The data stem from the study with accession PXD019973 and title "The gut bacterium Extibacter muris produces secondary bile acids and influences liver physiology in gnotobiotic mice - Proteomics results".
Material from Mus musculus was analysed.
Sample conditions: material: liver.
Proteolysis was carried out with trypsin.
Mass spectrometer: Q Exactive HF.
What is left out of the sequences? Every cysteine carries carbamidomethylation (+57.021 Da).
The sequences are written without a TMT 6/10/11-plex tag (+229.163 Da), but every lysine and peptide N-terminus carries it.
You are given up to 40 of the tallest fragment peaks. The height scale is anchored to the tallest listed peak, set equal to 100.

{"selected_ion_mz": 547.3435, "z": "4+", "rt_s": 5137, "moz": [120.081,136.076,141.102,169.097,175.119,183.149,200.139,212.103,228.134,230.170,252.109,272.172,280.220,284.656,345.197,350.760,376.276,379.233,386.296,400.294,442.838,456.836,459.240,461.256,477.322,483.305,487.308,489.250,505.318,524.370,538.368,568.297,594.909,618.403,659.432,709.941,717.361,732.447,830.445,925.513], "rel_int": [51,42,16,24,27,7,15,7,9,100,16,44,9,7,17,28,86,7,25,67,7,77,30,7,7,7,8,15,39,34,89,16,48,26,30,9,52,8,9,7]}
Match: KLVLYLEHNLEK, 99%
Modified residues: only the fixed ones | Calculated monoisotopic mass: 2185.3443 Da | Cleavages seen: 10 of 11 | Protein match: Prosaposin (Psap, Q61207) | Position in protein: 447-458 | Organism: Mus musculus | Observed mass: 2185.345 Da | Order not fixed by the main ion series: K1-L2
Peaks accounted for:
136.08	imm. Y
200.14	NL-28 internal
228.13	NL internal
230.17	cleaved tag
252.11	HN internal
350.76	b2^2+
376.28	y1
400.29	b3^2+
456.84	b4^2+
487.31	y2-18
505.32	y2
538.37	b5^2+
594.91	b6^2+
618.40	y3
659.43	b7^2+
732.45	y4